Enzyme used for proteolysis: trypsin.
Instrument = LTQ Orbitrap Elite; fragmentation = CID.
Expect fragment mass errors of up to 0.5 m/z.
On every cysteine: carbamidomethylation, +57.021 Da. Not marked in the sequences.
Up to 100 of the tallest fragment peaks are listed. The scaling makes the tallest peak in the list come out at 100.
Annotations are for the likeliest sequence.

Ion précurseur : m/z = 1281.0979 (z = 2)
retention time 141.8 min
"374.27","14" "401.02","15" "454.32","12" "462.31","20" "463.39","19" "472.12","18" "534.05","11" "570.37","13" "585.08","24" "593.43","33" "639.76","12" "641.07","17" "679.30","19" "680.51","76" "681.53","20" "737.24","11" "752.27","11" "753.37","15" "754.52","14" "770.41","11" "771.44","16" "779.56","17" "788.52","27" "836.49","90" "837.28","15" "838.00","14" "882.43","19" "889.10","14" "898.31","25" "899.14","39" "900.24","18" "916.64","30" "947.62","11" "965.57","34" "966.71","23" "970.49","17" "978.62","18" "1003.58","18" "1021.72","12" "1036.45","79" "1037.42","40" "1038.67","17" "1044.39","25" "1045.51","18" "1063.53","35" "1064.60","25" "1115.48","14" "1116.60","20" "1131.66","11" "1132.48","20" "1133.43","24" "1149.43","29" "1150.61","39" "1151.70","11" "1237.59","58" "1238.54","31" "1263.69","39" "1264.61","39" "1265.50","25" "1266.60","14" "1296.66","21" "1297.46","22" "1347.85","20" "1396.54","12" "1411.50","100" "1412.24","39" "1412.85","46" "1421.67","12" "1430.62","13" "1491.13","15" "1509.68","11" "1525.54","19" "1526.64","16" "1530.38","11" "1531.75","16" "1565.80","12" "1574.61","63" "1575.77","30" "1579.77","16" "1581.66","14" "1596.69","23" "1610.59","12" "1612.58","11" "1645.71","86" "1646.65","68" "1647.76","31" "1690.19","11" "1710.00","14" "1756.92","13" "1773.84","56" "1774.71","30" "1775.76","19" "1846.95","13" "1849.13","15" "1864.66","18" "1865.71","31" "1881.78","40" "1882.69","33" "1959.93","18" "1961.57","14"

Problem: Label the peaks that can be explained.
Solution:
y4: 462.31
y5 +M: 593.43
y6 +S: 680.51
y7 +V: 779.56
y8 +G: 836.49
y9 +E: 965.57
y10 +A: 1036.45
y11 +I: 1149.43
y12 +M(ox): 1296.66
y13 +D: 1411.50
y14 +Y: 1574.61
y15 +A: 1645.71
y16 +Q: 1773.84
y17 +W: 1959.93
y20²⁺ +TGN: 1116.60
b10: 1150.61
b13 +DM(ox)I: 1525.54
b14 +A: 1596.69
b17 +EGV: 1881.78
y11-H2O: 1131.66
b6-NH3: 585.08
b7-H2O: 770.41
b7-NH3: 771.44
b8-H2O: 898.31
b9-NH3: 970.49
b10-H2O: 1132.48
b10-NH3: 1133.43
y6 isotope: 681.53
y9 isotope: 966.71
y10 isotope: 1037.42
b10 isotope: 1151.70
b13 isotope: 1526.64
y14 isotope: 1575.77
y15 isotope: 1646.65
y16 isotope: 1774.71
b17 isotope: 1882.69

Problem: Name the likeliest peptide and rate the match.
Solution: NSQTGNWQAYDM(ox)IAEGVSMITTK (99%)

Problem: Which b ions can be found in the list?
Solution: b10, b13, b14 and b17.

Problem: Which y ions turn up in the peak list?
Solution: y4, y5, y6, y7, y8, y9, y10, y11, y12, y13, y14, y15, y16, y17 and y20.